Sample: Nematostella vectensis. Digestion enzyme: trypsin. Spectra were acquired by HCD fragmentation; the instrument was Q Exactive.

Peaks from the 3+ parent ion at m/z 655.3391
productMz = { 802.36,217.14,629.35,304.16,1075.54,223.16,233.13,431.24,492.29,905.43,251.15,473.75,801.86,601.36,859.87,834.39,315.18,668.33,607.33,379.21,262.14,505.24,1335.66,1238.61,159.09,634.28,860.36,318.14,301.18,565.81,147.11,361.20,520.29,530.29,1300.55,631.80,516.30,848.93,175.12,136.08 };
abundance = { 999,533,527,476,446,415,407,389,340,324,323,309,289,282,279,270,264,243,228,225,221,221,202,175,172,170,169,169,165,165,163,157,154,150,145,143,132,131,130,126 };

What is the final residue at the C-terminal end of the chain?
K (lysine).

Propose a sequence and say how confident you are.
1. HIQLHPYGLATVEGWDK (confidence 0.99)

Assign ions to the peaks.
136.08 [immonium Y], 147.11 [y1], 159.09 [immonium W], 223.16 [a2], 251.15 [b2], 262.14 [y2], 315.18 [b5^2], 318.14 [internal-PYG], 361.20 [b3-H2O], 379.21 [b3], 473.75 [b8^2], 492.29 [b4], 505.24 [y4], 530.29 [b9^2], 565.81 [b10^2], 601.36 [a5], 607.33 [b11-H2O^2], 629.35 [b5], 634.28 [y5], 668.33 [y12^2], 834.39 [y7], 905.43 [y8], 1075.54 [y10], 1238.61 [y11], 1335.66 [y12]